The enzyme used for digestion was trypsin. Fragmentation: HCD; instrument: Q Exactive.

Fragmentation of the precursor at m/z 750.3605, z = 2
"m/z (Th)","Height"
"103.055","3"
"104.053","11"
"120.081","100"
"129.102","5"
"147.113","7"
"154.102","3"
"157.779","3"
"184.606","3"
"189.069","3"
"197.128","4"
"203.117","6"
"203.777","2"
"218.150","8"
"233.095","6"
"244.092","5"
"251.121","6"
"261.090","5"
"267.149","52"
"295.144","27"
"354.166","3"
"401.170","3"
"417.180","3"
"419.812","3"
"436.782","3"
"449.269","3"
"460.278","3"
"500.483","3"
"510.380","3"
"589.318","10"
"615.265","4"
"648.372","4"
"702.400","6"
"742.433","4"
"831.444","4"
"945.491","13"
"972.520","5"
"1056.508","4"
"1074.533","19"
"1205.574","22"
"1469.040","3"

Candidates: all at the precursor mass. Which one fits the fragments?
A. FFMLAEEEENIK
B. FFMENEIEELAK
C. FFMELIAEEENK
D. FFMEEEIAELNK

FFMENEIEELAK, choice B. b and y ions matched to peaks: 4 for A, 10 for B, 5 for C and 5 for D.

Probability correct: 99%
Ions assigned: {"147.113": "y1 +K", "218.150": "y2 +A", "460.278": "y4 +EL", "589.318": "y5 +E", "702.400": "y6 +I", "831.444": "y7 +E", "945.491": "y8 +N", "1074.533": "y9 +E", "1205.574": "y10 +M", "295.144": "b2 +FF", "129.102": "y1-H2O", "1056.508": "y9-H2O", "267.149": "a2", "233.095": "internal ME-CO", "244.092": "internal EN", "261.090": "internal ME", "104.053": "imm M", "120.081": "imm F"}